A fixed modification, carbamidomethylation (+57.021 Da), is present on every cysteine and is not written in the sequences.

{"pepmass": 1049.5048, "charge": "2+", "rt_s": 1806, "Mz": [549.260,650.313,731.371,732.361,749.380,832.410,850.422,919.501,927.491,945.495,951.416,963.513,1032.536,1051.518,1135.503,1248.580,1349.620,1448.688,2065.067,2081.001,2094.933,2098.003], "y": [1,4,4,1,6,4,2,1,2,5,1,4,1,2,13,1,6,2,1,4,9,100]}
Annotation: y10 = 951.42, y12 +SP = 1135.50, y13 +I = 1248.58, y14 +T = 1349.62, y15 +V = 1448.69, y17++ +NT = 832.41, b5 = 549.26, b6 +T = 650.31, b7 +V = 749.38, b8 +T = 850.42, b9 +I = 963.51, b7-H2O = 731.37, b7-NH3 = 732.36, b9-H2O = 945.50, b10-H2O = 1032.54, prec = 2098.00
Best candidate: TGYINTVTISPDGSLCASGGK
Certainty: probable
Calculated monoisotopic mass: 2097.0048 Da
Precursor error: -4.7 ppm
Backbone bonds with an ion: 7 of 20
Source protein: Guanine nucleotide-binding protein subunit beta-like protein (PDIGIT_LOCUS3301, A0A9W4U5K9)
Location: 192-212
Species: Periconia digitata
Neutral mass: 2096.995 Da
Termini: one end was not made by the enzyme
Order not shown by the fragments: T1-I4, S10-P11, D12-K21

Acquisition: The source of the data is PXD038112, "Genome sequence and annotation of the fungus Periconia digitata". The material is from Periconia digitata. Experimental condition: strain: Y3 (CNCM I-4278); material: mycelium. Peptides were generated by digestion with trypsin. Instrument for these spectra: timsTOF Pro.